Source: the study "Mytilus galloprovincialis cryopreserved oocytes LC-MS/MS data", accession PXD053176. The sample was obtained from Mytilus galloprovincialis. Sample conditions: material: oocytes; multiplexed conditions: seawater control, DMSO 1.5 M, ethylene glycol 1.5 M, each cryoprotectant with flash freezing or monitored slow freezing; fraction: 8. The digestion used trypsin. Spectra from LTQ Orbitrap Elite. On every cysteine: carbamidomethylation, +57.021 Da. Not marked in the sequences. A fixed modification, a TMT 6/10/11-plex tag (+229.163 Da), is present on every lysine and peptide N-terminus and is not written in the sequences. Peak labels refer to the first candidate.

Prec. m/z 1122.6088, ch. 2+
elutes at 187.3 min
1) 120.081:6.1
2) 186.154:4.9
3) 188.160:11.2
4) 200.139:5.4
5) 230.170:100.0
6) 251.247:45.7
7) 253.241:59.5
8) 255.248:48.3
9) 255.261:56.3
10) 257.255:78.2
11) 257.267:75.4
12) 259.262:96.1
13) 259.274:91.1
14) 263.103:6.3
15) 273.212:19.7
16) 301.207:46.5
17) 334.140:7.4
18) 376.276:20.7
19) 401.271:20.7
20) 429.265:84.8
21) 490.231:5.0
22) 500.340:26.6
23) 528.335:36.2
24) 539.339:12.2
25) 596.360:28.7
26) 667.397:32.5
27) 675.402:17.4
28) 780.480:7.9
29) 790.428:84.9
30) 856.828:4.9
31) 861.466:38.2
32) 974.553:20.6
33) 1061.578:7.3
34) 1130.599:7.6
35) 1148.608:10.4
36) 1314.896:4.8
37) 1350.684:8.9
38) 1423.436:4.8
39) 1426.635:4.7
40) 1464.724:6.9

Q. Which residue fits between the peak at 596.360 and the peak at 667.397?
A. gap=71.037; residue=alanine (A); residue mass=71.037

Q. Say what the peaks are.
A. 376.276 is y1; 539.339 is y2; 596.360 is y3; 667.397 is y4; 780.480 is y5; 301.207 is b1; 429.265 is b2; 528.335 is b3; 675.402 is b4; 790.428 is b5; 861.466 is b6; 974.553 is b7; 1061.578 is b8; 1148.608 is b9; 1350.684 is b11; 1464.724 is b12; 1130.599 is b9-H2O; 273.212 is a1; 401.271 is a2; 500.340 is a3; 263.103 is int. FD; 334.140 is int. FDA; 490.231 is int. QVFD; 120.081 is imm(F); 230.170 is tag ion

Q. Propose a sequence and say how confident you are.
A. AQVFDALSSMANIAGYK
Conf.: secure
Next best: -

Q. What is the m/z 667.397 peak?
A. The ion y4 gives the peak at m/z 667.397; it corresponds to the last 4 residues (AGYK), charge 1+.

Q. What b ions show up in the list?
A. b1, b2, b3, b4, b5, b6, b7, b8, b9, b11 and b12.